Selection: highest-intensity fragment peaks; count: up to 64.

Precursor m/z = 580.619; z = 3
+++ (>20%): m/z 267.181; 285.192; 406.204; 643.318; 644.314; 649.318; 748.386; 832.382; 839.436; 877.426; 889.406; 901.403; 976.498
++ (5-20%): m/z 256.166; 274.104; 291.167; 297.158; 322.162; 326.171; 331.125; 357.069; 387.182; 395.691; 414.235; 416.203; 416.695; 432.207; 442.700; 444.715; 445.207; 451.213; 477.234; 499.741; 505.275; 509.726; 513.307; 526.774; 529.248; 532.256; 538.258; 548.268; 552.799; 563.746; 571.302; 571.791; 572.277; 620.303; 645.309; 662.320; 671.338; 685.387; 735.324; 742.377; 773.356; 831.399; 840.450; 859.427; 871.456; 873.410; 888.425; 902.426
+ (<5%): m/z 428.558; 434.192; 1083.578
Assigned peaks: 322.16 y5++, 387.18 b7++, 442.70 b8-NH3++, 451.21 b8++, 499.74 b9++, 643.32 y5, 742.38 y6, 773.36 b7, 839.44 y7, 901.40 b8
Top candidate: NTRTDGQQPVPQENR
Confidence: probable
Monoisotopic mass: 1738.8347 Da
Explained intensity: 19%
Observed mass: 1738.835 Da
Probable second peptide in the scan: GKVEVTAADGSK [z=2] - 285.19 b3, 291.17 y3, 414.24 b4, 477.23 y5, 513.31 b5, 548.27 y6, 649.32 y7, 685.39 b7, 748.39 y8, 871.46 b9, 877.43 y9, 976.50 y10

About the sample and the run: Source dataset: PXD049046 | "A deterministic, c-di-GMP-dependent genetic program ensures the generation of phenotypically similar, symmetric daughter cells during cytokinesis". The sample originates from Myxococcus xanthus. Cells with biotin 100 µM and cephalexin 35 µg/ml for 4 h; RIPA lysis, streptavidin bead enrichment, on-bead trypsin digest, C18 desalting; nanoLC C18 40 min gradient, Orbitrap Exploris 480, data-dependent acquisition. Experimental condition: material: cells; treatment: biotin 100 µM and cephalexin 35 µg/ml; time: 4 h; medium: 1% CTT liquid medium; extract: streptavidin enrichment of biotinylated proteins, on-bead tryptic digest. The protease used was trypsin. MS2 spectra: HCD, acquired on Orbitrap Exploris 480.